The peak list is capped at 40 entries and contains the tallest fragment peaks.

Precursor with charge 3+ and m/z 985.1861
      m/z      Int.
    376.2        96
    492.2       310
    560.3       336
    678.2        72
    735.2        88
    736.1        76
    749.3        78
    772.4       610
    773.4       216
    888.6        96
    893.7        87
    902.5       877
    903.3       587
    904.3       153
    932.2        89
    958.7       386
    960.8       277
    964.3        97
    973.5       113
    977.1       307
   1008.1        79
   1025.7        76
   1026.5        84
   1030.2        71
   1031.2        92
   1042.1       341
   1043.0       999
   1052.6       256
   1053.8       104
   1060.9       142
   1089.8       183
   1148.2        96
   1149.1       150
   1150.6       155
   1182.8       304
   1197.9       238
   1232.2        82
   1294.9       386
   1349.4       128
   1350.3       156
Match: [TMT6plex]-FDWGPAPPTTFK[TMT6plex]PNS[Phospho]PDLAK[TMT6plex]
Match probability: 99%
Explained intensity: 60%
Bond coverage: 9 of 19
Protein match: Protocadherin-9 (PCDH9, Q9HC56)
Protein positions: 918-937
Observed mass: 2952.536 Da
Order not fixed by the main ion series: F1-D2, P5-A6, P7-K12, P13-N14, P16-D17, L18-A19
Peak identities: 376.2 [y1]; 560.3 [y3]; 772.4 [y5]; 1150.6 [y8]; 1026.5 [y14++]; 492.2 [b2]; 678.2 [b3]; 735.2 [b4]; 902.5 [b12++]; 1008.1 [b14++]; 1197.9 [b17++]; 1089.8 [y17-H3PO4++]; 1182.8 [y18-H3PO4++]; 893.7 [b12-H2O++]; 1043.0 [b15-H3PO4++]; 1149.1 [b17-H3PO4++]; 977.1 [y14-H3PO4++ or y13++]; 1052.6 [y8-H3PO4 or y15-H2O++]; 773.4 [y5 isotope]

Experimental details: The sample analysed here came from Homo sapiens. The study examines how short (3 h) amino acid withdrawal remodels the phosphoproteome of cytosolic and nuclear fractions of HEK293T cells. Fractionated samples from fed and starved cells were combined by TMT labelling, enriched for phosphopeptides and split into high-pH fractions. The sample: strain: HEK293T; material: cells; extract: phosphopeptide enrichment (Fe-NTA); fraction: 1. Proteins were digested with trypsin. Acquired on Orbitrap Fusion Lumos with CID. MS2 resolution: low (0.5 m/z tolerance).